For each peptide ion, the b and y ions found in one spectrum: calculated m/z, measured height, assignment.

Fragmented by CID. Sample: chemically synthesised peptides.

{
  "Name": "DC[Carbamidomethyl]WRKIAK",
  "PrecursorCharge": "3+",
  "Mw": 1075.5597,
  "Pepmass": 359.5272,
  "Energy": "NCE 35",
  "mzs": [147.113, 166.121, 218.150, 230.168, 276.065, 308.219, 309.626, 331.234, 373.674, 401.258, 430.216, 459.329, 462.144, 465.734, 481.274, 615.430, 618.245, 746.340, 801.509],
  "intensities": [191, 28, 125, 62, 278, 186, 123, 256, 59, 999, 267, 108, 28, 345, 469, 7, 32, 36, 3],
  "label": ["y1", "y3^2+", "y2", "y4^2+", "b2", "y5^2+", "b4^2+", "y3", "b5^2+", "y6^2+", "b6^2+", "y4", "b3", "b7^2+", "y7^2+", "y5", "b4", "b5", "y6"]
}

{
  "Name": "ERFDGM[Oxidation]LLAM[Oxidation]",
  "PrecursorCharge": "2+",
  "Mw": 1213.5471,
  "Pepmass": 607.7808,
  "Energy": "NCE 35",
  "mzs": [166.053, 237.090, 286.151, 303.138, 350.174, 433.197, 433.219, 463.258, 489.739, 525.258, 543.260, 548.246, 667.315, 752.303, 782.342, 865.387, 929.411, 978.471, 1049.508, 1085.512],
  "intensities": [1, 660, 36, 4, 235, 56, 56, 206, 100, 230, 49, 81, 64, 181, 23, 326, 57, 999, 818, 3],
  "label": ["y1", "y2", "b2", "b5^2+", "y3", "b7^2+", "b3", "y4", "b8^2+", "b9^2+", "y9^2+", "b4", "y6", "b6", "y7", "b7", "y8", "b8", "b9", "y9"]
}

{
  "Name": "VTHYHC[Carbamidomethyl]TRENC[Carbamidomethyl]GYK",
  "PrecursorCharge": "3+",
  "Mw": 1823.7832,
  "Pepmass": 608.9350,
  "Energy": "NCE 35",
  "mzs": [201.123, 251.126, 310.176, 321.139, 338.182, 367.198, 463.711, 501.246, 514.235, 527.228, 594.250, 638.305, 641.271, 649.788, 662.780, 729.804, 744.311, 770.314, 798.335, 812.841, 839.846, 863.365, 899.383, 926.415, 1027.463, 1184.527, 1187.493, 1324.552],
  "intensities": [25, 5, 8, 10, 87, 9, 26, 70, 45, 12, 252, 28, 20, 19, 511, 11, 999, 14, 13, 613, 223, 96, 2, 7, 5, 4, 9, 9],
  "label": ["b2", "b4^2+", "y2", "y5^2+", "b3", "y3", "y7^2+", "b4", "y8^2+", "y4", "y9^2+", "b5", "y5", "b10^2+", "y10^2+", "b11^2+", "y11^2+", "y6", "b6", "y12^2+", "b13^2+", "y13^2+", "b7", "y7", "y8", "b9", "y9", "y10"]
}

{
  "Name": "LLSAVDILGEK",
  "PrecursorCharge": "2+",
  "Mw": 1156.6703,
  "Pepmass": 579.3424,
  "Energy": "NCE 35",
  "mzs": [227.175, 276.155, 314.207, 333.177, 385.245, 387.224, 422.742, 446.261, 466.258, 484.313, 522.800, 559.345, 599.340, 674.372, 712.424, 773.440, 825.508, 844.477, 882.529, 931.509, 1011.572, 1044.594],
  "intensities": [205, 5, 38, 105, 27, 4, 1, 37, 66, 70, 23, 33, 19, 209, 26, 184, 58, 102, 8, 999, 16, 15],
  "label": ["b2", "y2", "b3", "y3", "b4", "y7^2+", "y8^2+", "y4", "y9^2+", "b5", "y10^2+", "y5", "b6", "y6", "b7", "y7", "b8", "y8", "b9", "y9", "b10", "y10"]
}

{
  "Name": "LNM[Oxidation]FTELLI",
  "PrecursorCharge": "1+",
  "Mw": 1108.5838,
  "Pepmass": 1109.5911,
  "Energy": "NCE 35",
  "mzs": [375.170, 487.313, 522.238, 588.360, 623.286, 735.429, 752.328, 865.412, 882.464, 978.496, 996.507],
  "intensities": [6, 4, 13, 12, 21, 75, 137, 492, 20, 999, 13],
  "label": ["b3", "y4", "b4", "y5", "b5", "y6", "b6", "b7", "y7", "b8", "y8"]
}

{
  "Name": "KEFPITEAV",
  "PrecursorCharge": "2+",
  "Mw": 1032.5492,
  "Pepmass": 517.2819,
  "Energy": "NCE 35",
  "mzs": [189.123, 251.637, 258.145, 308.179, 318.166, 358.703, 405.213, 419.214, 423.224, 458.742, 502.266, 532.298, 615.350, 629.350, 716.398, 776.419, 845.440, 905.461, 916.477],
  "intensities": [81, 1, 13, 1, 50, 9, 407, 149, 147, 999, 37, 13, 260, 354, 156, 48, 329, 2, 438],
  "label": ["y2", "b4^2+", "b2", "b5^2+", "y3", "b6^2+", "b3", "y4", "b7^2+", "b8^2+", "b4", "y5", "b5", "y6", "b6", "y7", "b7", "y8", "b8"]
}

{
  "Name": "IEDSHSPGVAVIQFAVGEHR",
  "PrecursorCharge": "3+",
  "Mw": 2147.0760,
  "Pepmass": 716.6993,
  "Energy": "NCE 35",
  "mzs": [221.114, 243.134, 291.630, 299.159, 312.178, 334.677, 335.146, 358.161, 408.212, 412.183, 441.220, 445.193, 472.241, 497.235, 498.242, 528.783, 546.770, 578.317, 582.252, 597.310, 603.312, 613.836, 663.370, 667.341, 668.347, 669.284, 691.881, 740.407, 740.875, 766.337, 776.394, 783.923, 815.416, 823.358, 825.928, 852.452, 895.968, 918.960, 922.427, 943.474, 953.482, 993.464, 1018.003, 1056.558, 1092.532, 1155.627, 1205.616, 1226.664, 1333.675, 1382.754, 1480.743, 1551.780, 1707.870, 1836.913],
  "intensities": [3, 35, 1, 23, 231, 23, 23, 34, 107, 37, 163, 25, 66, 255, 759, 228, 391, 61, 171, 703, 251, 61, 40, 193, 780, 370, 93, 654, 654, 30, 233, 581, 999, 20, 101, 305, 103, 33, 138, 659, 435, 400, 21, 285, 561, 54, 191, 30, 63, 10, 21, 8, 2, 2],
  "label": ["y3^2+", "b2", "b5^2+", "y5^2+", "y2", "y6^2+", "b6^2+", "b3", "y7^2+", "b8^2+", "y3", "b4", "y8^2+", "b10^2+", "y4", "y9^2+", "b11^2+", "y10^2+", "b5", "y5", "b12^2+", "y11^2+", "y12^2+", "b13^2+", "y6", "b6", "y13^2+", "y14^2+", "b14^2+", "b7", "b15^2+", "y15^2+", "y7", "b8", "b16^2+", "y16^2+", "y17^2+", "b18^2+", "b9", "y8", "y18^2+", "b10", "y19^2+", "y9", "b11", "y10", "b12", "y11", "b13", "y13", "b14", "b15", "b17", "b18"]
}

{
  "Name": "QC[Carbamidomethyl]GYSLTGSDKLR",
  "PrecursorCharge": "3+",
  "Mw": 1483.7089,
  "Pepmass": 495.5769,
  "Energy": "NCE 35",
  "mzs": [175.119, 208.653, 266.166, 288.203, 289.096, 309.682, 338.193, 346.118, 388.717, 416.298, 445.259, 488.775, 509.181, 531.325, 570.306, 596.213, 598.817, 599.264, 618.357, 655.806, 675.378, 678.832, 709.297, 776.426, 810.345, 867.367, 889.510, 954.399, 1069.426],
  "intensities": [18, 48, 3, 17, 43, 25, 96, 9, 237, 48, 120, 734, 14, 19, 258, 13, 999, 828, 20, 8, 60, 42, 16, 32, 3, 1, 2, 2, 4],
  "label": ["y1", "y3^2+", "y4^2+", "y2", "b2", "y5^2+", "y6^2+", "b3", "y7^2+", "y3", "y8^2+", "y9^2+", "b4", "y4", "y10^2+", "b5", "y11^2+", "b11^2+", "y5", "b12^2+", "y6", "y12^2+", "b6", "y7", "b7", "b8", "y8", "b9", "b10"]
}

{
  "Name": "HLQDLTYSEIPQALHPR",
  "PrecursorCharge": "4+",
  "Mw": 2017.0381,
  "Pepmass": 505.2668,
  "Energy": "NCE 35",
  "mzs": [175.119, 190.108, 198.455, 205.119, 241.142, 251.150, 261.661, 272.172, 273.493, 297.180, 304.164, 311.187, 354.687, 361.209, 379.209, 383.212, 409.735, 436.219, 437.567, 466.277, 471.249, 479.735, 494.236, 508.944, 522.315, 530.799, 544.256, 547.286, 574.315, 593.352, 600.798, 607.320, 615.316, 649.325, 655.846, 706.370, 708.367, 713.354, 721.410, 748.873, 805.415, 818.463, 820.426, 871.431, 884.455, 922.471, 931.547, 958.463, 1087.505],
  "intensities": [9, 1, 4, 8, 3, 19, 12, 42, 19, 20, 66, 5, 355, 8, 23, 148, 407, 85, 785, 285, 336, 105, 228, 1, 43, 353, 62, 77, 999, 69, 172, 211, 32, 17, 676, 277, 241, 10, 13, 4, 1, 21, 3, 46, 1, 3, 1, 4, 31],
  "label": ["y1", "b3^2+", "y5^3+", "y3^2+", "y6^3+", "b2", "y4^2+", "y2", "y7^3+", "y5^2+", "b5^2+", "y8^3+", "b6^2+", "y6^2+", "b3", "y10^3+", "y7^2+", "b7^2+", "y11^3+", "y8^2+", "y12^3+", "b8^2+", "b4", "y13^3+", "y4", "y9^2+", "b9^2+", "y14^3+", "y10^2+", "y5", "b10^2+", "b5", "b16^3+", "b11^2+", "y11^2+", "y12^2+", "b6", "b12^2+", "y6", "b13^2+", "b14^2+", "y7", "y14^2+", "b7", "y15^2+", "b16^2+", "y8", "b8", "b9"]
}